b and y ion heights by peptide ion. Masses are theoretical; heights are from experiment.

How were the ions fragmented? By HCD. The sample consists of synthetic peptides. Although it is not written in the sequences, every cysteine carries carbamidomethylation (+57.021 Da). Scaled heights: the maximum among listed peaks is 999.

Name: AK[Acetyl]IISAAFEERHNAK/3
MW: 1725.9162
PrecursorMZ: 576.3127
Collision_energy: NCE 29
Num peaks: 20
147.113 110 y1
218.150 50 y2
242.150 370 b2
332.193 20 y3
355.234 270 b3
377.701 20 y6²⁺
469.252 20 y4
515.757 10 y8²⁺
551.275 50 y9²⁺
586.794 100 y10²⁺
625.353 40 y5
630.310 539 y11²⁺
686.852 659 y12²⁺
743.394 999 y13²⁺
754.395 50 y6
883.438 50 y7
1030.506 60 y8
1101.544 60 y9
1172.581 20 y10
1259.613 90 y11

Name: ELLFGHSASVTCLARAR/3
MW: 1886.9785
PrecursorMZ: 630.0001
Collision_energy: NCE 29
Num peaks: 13
175.119 40 y1
243.134 320 b2
356.218 110 b3
517.282 30 y9²⁺
552.801 110 y10²⁺
560.308 10 b5
596.317 330 y11²⁺
664.846 290 y12²⁺
693.357 989 y13²⁺
697.367 20 b6
766.891 999 y14²⁺
823.433 509 y15²⁺
857.441 10 b16²⁺

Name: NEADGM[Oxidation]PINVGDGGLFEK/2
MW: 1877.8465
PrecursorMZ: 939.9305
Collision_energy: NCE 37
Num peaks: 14
147.113 320 y1
244.093 999 b2
276.155 230 y2
315.130 260 b3
423.224 500 y3
487.178 130 b5
536.308 160 y4
593.329 150 y5
650.351 769 y6
765.378 130 y7
822.399 729 y8
921.468 370 y9
1035.510 420 y10
1245.647 500 y12

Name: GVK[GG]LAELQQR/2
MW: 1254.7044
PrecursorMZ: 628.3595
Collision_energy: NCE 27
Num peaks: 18
175.119 60 y1
303.178 90 y2
399.235 509 b3
431.236 170 y3
512.319 230 b4
541.304 30 b9²⁺
544.320 250 y4
550.315 989 y8²⁺
583.356 100 b5
599.849 70 y9²⁺
673.363 360 y5
712.399 50 b6
744.400 999 y6
825.483 50 b7
857.484 979 y7
953.541 30 b8
1081.600 20 b9
1099.622 110 y8

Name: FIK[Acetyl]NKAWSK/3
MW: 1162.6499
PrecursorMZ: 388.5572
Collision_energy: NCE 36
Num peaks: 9
147.113 649 y1
216.136 370 b3²⁺
234.145 999 y2
420.224 649 y3
452.256 290 y7²⁺
491.261 470 y4
619.356 210 y5
733.399 410 y6
903.505 100 y7

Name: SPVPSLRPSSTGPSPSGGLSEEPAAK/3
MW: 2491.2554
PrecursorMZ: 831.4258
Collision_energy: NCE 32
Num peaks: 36
147.113 40 y1
185.092 535 b2
218.150 81 y2
258.145 10 y5²⁺
284.160 232 b3
289.187 30 y3
386.240 484 y4
515.282 81 y5
571.788 252 y12²⁺
583.812 20 b12²⁺
615.304 10 y13²⁺
632.338 10 b13²⁺
644.325 61 y6
663.830 30 y14²⁺
675.854 20 b14²⁺
692.341 10 y15²⁺
731.357 151 y7
737.430 30 b7
844.441 40 y8
878.423 10 y19²⁺
901.463 61 y9
956.474 20 y20²⁺
958.484 131 y10
1008.547 10 b10
1013.016 20 y21²⁺
1045.516 141 y11
1056.532 50 y22²⁺
1105.058 999 y23²⁺
1109.595 40 b11
1142.569 272 y12
1154.593 91 y24²⁺
1166.616 131 b12
1229.601 50 y13
1326.654 20 y14
1350.701 91 b14
1383.675 20 y15

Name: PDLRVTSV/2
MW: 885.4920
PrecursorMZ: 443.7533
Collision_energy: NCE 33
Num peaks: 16
118.086 260 y1
205.118 200 y2
213.087 170 b2
241.640 70 b4²⁺
291.174 40 b5²⁺
306.166 10 y3
326.171 10 b3
341.698 120 b6²⁺
385.214 70 b7²⁺
482.272 140 b4
561.336 100 y5
581.341 70 b5
674.420 609 y6
682.388 130 b6
769.420 120 b7
789.446 999 y7

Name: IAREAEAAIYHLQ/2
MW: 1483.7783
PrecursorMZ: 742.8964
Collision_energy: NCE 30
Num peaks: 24
147.076 300 y1
185.128 10 b2
260.160 190 y2
341.230 30 b3
397.219 290 y3
406.717 80 b8²⁺
463.259 100 b9²⁺
470.272 10 b4
544.790 50 b10²⁺
560.283 140 y4
613.320 999 b11²⁺
669.862 450 b12²⁺
670.352 310 b6
673.367 20 y5
741.389 40 b7
744.404 20 y6
812.426 200 b8
815.441 30 y7
925.510 430 b9
944.484 10 y8
1015.521 10 y9
1088.573 839 b10
1144.563 20 y10
1225.632 110 b11

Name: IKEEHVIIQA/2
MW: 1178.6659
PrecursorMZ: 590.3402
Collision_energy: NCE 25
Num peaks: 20
218.114 420 y2
242.186 50 b2
331.198 200 y3
368.703 40 b6²⁺
371.229 10 b3
425.245 160 b7²⁺
444.282 50 y4
481.787 220 b8²⁺
500.271 30 b4
533.798 60 y9²⁺
543.350 20 y5
545.816 999 b9²⁺
637.330 70 b5
680.409 30 y6
736.399 170 b6
809.452 10 y7
849.483 370 b7
938.494 80 y8
962.567 490 b8
1090.625 10 b9

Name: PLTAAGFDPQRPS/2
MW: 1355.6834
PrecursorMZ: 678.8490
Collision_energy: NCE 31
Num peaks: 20
203.103 70 y2
211.144 380 b2
312.192 300 b3
359.204 40 y3
383.229 160 b4
454.266 110 b5
487.262 10 y4
511.287 20 b6
577.801 40 b11²⁺
584.315 999 y5
658.356 10 b7
699.342 120 y6
773.383 90 b8
846.410 100 y7
903.432 440 y8
974.469 310 y9
1045.506 230 y10
1146.554 440 y11
1154.595 20 b11
1259.638 60 y12

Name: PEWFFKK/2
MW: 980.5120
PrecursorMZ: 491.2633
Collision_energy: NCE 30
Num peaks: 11
147.113 559 y1
227.103 699 b2
275.208 220 y2
413.182 270 b3
422.276 280 y3
560.250 190 b4
569.345 300 y4
707.319 50 b5
755.424 999 y5
835.414 70 b6
884.466 659 y6

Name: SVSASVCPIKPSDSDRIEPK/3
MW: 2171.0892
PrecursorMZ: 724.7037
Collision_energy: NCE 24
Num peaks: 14
187.108 342 b2
244.166 200 y2
274.140 86 b3
422.730 57 y7²⁺
572.286 57 y10²⁺
636.333 29 y11²⁺
741.402 228 y13²⁺
821.417 342 y14²⁺
870.951 171 y15²⁺
914.467 285 y16²⁺
949.986 171 y17²⁺
964.973 257 b18²⁺
993.502 999 y18²⁺
1143.564 57 y10